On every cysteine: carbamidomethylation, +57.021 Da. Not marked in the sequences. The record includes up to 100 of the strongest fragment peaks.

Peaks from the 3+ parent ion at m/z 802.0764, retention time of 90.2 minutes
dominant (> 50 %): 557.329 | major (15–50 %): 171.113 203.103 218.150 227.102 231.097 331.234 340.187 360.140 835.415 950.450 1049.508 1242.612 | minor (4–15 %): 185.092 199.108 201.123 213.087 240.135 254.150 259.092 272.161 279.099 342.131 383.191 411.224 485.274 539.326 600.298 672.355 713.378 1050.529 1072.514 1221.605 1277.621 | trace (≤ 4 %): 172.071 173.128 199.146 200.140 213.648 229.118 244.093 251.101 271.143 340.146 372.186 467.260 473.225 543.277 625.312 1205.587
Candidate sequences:
1. AVTEELGGEKIDIVDYDPELAK - 99%
Modifications: none
Theoretical neutral mass: 2403.2057 Da
Precursor mass error: +0.7 ppm
Explained intensity: 88%
Backbone bonds with an ion: 11 of 21
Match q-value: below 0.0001
Observed mass: 2403.207 Da
Order taken from the database: A1-V2, E4-I11, P18-E19, A21-K22
Explained peaks: 171.113 (b2) | 185.092 (int DP-28) | 199.108 (int PE-28) | 200.140 (y2-18) | 201.123 (y2-17) | 203.103 (int TE-28) | 213.087 (int DP) | 218.150 (y2) | 227.102 (int PE) | 229.118 (int ID) | 231.097 (int TE) | 244.093 (int GGE) | 251.101 (int DY-28) | 254.150 (b3-18) | 259.092 (int EE) | 272.161 (b3) | 279.099 (int DY) | 331.234 (y3) | 340.187 (int PEL) | 342.131 (int DPE) | 360.140 (int TEE) | 372.186 (int GGEK) | 383.191 (b4-18) | 411.224 (int PELA) | 473.225 (int TEEL) | 539.326 (y5-18) | 557.329 (y5) | 625.312 (b6-18) | 672.355 (y6) | 835.415 (y7) | 950.450 (y8) | 1049.508 (y9) | 1242.612 (b12) | 1277.621 (y11)

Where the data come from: The sample comes from Microbacterium sp. LEw-1055. The sample: strain: Viu22. The peptides result from digestion with trypsin. Spectra from Q Exactive HF.